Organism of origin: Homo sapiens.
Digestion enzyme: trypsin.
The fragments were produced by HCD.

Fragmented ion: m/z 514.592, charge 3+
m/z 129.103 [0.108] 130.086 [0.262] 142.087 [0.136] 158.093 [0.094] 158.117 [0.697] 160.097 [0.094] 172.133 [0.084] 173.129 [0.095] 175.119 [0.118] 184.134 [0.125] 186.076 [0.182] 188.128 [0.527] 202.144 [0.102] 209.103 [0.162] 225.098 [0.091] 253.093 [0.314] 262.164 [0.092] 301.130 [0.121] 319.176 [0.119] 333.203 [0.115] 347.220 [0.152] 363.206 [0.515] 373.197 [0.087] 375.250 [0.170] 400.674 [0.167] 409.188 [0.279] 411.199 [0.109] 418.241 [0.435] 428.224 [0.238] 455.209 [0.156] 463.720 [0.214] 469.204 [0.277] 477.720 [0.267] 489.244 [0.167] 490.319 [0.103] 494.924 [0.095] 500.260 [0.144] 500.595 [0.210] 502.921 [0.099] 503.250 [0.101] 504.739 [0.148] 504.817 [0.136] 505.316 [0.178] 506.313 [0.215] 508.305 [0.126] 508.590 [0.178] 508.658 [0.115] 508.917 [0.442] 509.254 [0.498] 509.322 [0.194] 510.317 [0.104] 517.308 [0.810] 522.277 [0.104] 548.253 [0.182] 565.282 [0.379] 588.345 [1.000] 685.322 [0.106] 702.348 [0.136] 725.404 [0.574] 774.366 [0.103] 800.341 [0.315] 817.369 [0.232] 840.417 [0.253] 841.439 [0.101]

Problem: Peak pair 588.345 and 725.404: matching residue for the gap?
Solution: Spacing 137.059 -> histidine (H), residue mass 137.059.

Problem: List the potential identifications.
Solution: {"[Carbamyl]-RVEHHDHAVVSGR": "99%"}

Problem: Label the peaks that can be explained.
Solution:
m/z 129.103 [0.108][?] 130.086 [0.262][?] 142.087 [0.136][?] 158.093 [0.094][y1-NH3] 158.117 [0.697][?] 160.097 [0.094][?] 172.133 [0.084][?] 173.129 [0.095][?] 175.119 [0.118][y1] 184.134 [0.125][?] 186.076 [0.182][?] 188.128 [0.527][?] 202.144 [0.102][?] 209.103 [0.162][internal-HA] 225.098 [0.091][internal-HD-CO] 253.093 [0.314][internal-HD] 262.164 [0.092][?] 301.130 [0.121][?] 319.176 [0.119][y3] 333.203 [0.115][?] 347.220 [0.152][?] 363.206 [0.515][y7²⁺] 373.197 [0.087][?] 375.250 [0.170][?] 400.674 [0.167][b6-NH3²⁺] 409.188 [0.279][b6²⁺] 411.199 [0.109][b3-NH3] 418.241 [0.435][y4] 428.224 [0.238][b3] 455.209 [0.156][?] 463.720 [0.214][?] 469.204 [0.277][b7-NH3²⁺] 477.720 [0.267][b7²⁺] 489.244 [0.167][y9²⁺] 490.319 [0.103][?] 494.924 [0.095][?] 500.260 [0.144][?] 500.595 [0.210][?] 502.921 [0.099][?] 503.250 [0.101][?] 504.739 [0.148][?] 504.817 [0.136][?] 505.316 [0.178][?] 506.313 [0.215][?] 508.305 [0.126][?] 508.590 [0.178][parent-H2O³⁺] 508.658 [0.115][?] 508.917 [0.442][parent-NH3³⁺] 509.254 [0.498][parent-NH3³⁺ M+1] 509.322 [0.194][?] 510.317 [0.104][?] 517.308 [0.810][y5] 522.277 [0.104][?] 548.253 [0.182][b4-NH3] 565.282 [0.379][b4] 588.345 [1.000][y6] 685.322 [0.106][b5-NH3] 702.348 [0.136][b5] 725.404 [0.574][y7] 774.366 [0.103][?] 800.341 [0.315][b6-NH3] 817.369 [0.232][b6] 840.417 [0.253][?] 841.439 [0.101][?]

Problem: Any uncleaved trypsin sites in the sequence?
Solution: After R1; 1 in total.

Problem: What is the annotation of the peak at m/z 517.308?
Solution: You are looking at y5 at m/z 517.308, which corresponds to the last 5 residues (VVSGR), charge 1+.

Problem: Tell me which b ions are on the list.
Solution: b3, b4, b5, b6 and b7.

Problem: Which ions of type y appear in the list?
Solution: y1, y3, y4, y5, y6, y7 and y9.